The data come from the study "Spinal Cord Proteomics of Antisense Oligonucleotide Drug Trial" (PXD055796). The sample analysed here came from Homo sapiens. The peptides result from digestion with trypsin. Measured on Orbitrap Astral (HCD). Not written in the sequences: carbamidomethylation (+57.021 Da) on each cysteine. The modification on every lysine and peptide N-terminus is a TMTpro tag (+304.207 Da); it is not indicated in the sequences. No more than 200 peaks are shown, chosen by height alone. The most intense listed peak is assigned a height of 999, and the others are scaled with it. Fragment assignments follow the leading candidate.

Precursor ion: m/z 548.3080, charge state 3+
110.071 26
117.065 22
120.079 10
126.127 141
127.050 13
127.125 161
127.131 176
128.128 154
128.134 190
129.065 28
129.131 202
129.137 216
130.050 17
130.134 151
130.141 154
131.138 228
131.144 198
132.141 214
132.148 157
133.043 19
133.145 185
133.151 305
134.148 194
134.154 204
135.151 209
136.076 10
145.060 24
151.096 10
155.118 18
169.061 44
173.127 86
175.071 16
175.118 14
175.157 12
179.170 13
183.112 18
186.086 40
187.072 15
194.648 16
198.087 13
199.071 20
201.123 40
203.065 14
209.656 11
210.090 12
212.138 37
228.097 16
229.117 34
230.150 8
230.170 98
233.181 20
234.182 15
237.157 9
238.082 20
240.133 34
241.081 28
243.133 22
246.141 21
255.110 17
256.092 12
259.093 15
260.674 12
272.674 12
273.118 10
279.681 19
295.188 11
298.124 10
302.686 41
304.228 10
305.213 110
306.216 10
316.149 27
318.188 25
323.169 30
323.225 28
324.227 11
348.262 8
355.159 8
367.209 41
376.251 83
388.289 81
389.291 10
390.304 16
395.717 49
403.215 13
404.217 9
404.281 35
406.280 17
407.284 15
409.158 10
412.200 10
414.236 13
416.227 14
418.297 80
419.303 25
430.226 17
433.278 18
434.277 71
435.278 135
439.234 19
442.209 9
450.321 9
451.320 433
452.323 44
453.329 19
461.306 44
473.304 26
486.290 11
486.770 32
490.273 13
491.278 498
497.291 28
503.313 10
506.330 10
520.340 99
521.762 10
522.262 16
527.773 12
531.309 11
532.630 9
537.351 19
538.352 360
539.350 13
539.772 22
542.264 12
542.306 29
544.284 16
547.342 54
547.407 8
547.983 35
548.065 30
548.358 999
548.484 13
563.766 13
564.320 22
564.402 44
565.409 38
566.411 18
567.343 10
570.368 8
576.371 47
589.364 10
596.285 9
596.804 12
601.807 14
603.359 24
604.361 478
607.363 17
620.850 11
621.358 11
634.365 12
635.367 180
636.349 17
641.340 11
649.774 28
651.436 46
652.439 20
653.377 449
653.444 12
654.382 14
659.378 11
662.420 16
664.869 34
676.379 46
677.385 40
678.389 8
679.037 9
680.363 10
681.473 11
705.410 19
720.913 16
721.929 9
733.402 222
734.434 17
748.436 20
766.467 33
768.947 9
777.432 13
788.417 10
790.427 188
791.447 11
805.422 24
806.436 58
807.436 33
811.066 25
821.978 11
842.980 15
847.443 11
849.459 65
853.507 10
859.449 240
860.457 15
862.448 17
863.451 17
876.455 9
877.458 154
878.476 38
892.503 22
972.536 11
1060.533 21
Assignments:
451.320	y1 +K
538.352	y2 +S
653.377	y3 +D
766.467	y4 +L
376.251	b1 +A
491.278	b2 +D
604.361	b3 +L
733.402	b4 +E
790.427	b5 +G
877.458	b6 +S
520.340	y2-18
260.674	y2-18^2
635.367	y3-18
636.349	y3-17
318.188	y3-18^2
892.503	y6-18
859.449	b6-18
972.536	b7-18
576.371	a3
705.410	a4
849.459	a6
542.306	precursor-18^3
117.065	internal GS-28
127.050	internal GS-18
145.060	internal GS
169.061	internal EG-18
173.127	internal SL-28
175.071	internal DS-28
183.112	internal SL-18
187.072	internal EG
201.123	internal SL
203.065	internal DS
229.117	internal DL
243.133	internal LE
316.149	internal SLD
305.213	cleaved tag
126.127	tag reporter
127.125	tag reporter
127.131	tag reporter
128.128	tag reporter
128.134	tag reporter
129.131	tag reporter
129.137	tag reporter
130.134	tag reporter
130.141	tag reporter
131.138	tag reporter
131.144	tag reporter
132.141	tag reporter
132.148	tag reporter
133.145	tag reporter
133.151	tag reporter
134.148	tag reporter
134.154	tag reporter
135.151	tag reporter
306.216	cleaved tag+i
452.323	y1+i
453.329	y1+2i
654.382	y3+i
860.457	b6-18+i
Candidates:
  ADLEGSLDSK: 0.99
Modified residues: only the fixed ones; Formula: C58[13C]14H121N13[15N]4O25; Calculated mass: 1641.9071 Da; Mass error: -3.0 ppm; Matched intensity: 66%; Bonds covered: 9 of 9; Source protein: Leucine--tRNA ligase, mitochondrial (LARS2, Q15031); Protein positions: 364-373; Taxon: Homo sapiens; Order not shown by the fragments: none